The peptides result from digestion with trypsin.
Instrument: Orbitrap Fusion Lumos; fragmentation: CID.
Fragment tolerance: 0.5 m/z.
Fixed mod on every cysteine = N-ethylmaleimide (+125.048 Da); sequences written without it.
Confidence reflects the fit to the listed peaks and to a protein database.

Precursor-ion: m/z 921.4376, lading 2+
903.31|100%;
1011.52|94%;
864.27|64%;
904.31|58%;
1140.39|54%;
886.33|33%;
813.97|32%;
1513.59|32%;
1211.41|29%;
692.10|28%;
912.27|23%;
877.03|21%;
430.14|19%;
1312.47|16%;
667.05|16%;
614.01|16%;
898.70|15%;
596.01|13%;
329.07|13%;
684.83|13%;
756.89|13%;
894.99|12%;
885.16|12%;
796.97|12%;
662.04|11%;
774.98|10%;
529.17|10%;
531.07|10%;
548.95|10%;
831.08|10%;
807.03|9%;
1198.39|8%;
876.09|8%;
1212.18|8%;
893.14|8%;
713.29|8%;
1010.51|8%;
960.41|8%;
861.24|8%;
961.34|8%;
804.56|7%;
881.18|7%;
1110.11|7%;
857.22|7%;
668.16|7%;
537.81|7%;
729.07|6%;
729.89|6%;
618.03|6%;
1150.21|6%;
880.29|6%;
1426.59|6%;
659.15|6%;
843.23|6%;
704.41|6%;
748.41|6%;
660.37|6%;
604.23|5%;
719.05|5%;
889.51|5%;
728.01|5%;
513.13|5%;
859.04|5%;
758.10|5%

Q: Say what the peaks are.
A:
1011.52  y9
864.27  y8
1140.39  y10
813.97  y15^2
1513.59  y14
1211.41  y11
912.27  precursor-H2O^2
430.14  y4
1312.47  y12
329.07  b3 or y3
529.17  y5
960.41  b9-H2O
857.22  y16^2
1426.59  y13
513.13  b5-NH3

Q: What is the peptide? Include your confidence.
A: QSISNTAEFGDYVTGPR
Conf.: 0.99

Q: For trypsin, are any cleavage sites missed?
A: No site was missed.

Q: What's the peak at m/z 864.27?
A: At m/z 864.27: y8, corresponding to the last 8 residues (GDYVTGPR), charge 1+.

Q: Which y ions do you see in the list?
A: y4, y5, y8, y9, y10, y11, y12, y13, y14, y15 and y16.